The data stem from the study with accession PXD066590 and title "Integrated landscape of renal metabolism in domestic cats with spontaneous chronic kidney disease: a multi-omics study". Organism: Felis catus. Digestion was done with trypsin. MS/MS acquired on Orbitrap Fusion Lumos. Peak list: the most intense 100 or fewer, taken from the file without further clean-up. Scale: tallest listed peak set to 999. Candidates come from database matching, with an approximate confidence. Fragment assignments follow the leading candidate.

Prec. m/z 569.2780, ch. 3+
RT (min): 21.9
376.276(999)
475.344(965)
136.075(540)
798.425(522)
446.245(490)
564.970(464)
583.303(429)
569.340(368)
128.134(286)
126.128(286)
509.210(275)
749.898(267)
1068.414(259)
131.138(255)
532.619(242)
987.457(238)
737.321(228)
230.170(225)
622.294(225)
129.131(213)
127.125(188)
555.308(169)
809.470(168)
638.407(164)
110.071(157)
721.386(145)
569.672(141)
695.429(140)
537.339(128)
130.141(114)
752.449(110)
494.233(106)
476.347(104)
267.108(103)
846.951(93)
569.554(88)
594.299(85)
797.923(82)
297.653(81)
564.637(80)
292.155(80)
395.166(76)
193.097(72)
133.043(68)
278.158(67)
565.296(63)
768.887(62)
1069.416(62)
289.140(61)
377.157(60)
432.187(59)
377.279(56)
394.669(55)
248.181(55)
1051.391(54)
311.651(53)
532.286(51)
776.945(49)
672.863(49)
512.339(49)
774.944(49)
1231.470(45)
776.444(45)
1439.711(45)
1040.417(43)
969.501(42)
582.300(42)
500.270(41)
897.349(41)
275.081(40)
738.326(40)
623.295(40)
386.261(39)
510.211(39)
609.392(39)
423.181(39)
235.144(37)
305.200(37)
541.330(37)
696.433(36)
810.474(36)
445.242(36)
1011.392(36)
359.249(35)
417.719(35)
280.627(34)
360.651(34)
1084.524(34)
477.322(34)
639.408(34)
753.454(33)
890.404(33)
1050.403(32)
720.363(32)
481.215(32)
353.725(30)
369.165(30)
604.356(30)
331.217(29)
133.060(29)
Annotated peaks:
- 110.071: imm(H)
- 126.128: reporter ion
- 127.125: reporter ion
- 128.134: reporter ion
- 129.131: reporter ion
- 130.141: reporter ion
- 131.138: reporter ion
- 133.043: imm(C(cam))
- 136.075: imm(Y)
- 230.170: whole tag
- 267.108: b2
- 275.081: C(cam)GG internal
- 311.651: b5^2+
- 359.249: y1-NH3
- 360.651: b6-NH3^2+
- 369.165: b6^2+
- 376.276: y1
- 377.157: b3-H2O
- 377.279: y1 isotope
- 395.166: b3
- 475.344: y2
- 476.347: y2 isotope
- 481.215: a4
- 509.210: b4
- 510.211: b4 isotope
- 594.299: a5
- 622.294: b5
- 623.295: b5 isotope
- 638.407: y3
- 639.408: y3 isotope
- 695.429: y4
- 696.433: y4 isotope
- 720.363: y11^2+
- 737.321: b6
- 738.326: b6 isotope
- 752.449: y5
- 753.454: y5 isotope
- 809.470: y6
- 810.474: y6 isotope
- 897.349: b7
- 969.501: y7
- 1011.392: b9
- 1040.417: a10
- 1050.403: b10-H2O
- 1051.391: b10-NH3
- 1068.414: b10
- 1069.416: b10 isotope
- 1084.524: y8
- 1231.470: b11
- 1439.711: y11
Best candidate: HEQNIDC(cam)GGGYVK(tmt) (secure, 99%)
Modified residues: carbamidomethylation on C7 and a TMT 6/10/11-plex tag on K13
Formula: C69[13C]4H113N20[15N]O24S
Theoretical neutral mass: 1704.8093 Da
Intensity explained: 57%
Cleavages seen: 11 of 12
Protein: Calreticulin (CALR, A0ABI8ARZ6)
Location: 99-111
Species: Felis catus
Observed mass: 1704.812 Da
Residues whose order the peaks leave open: H1-E2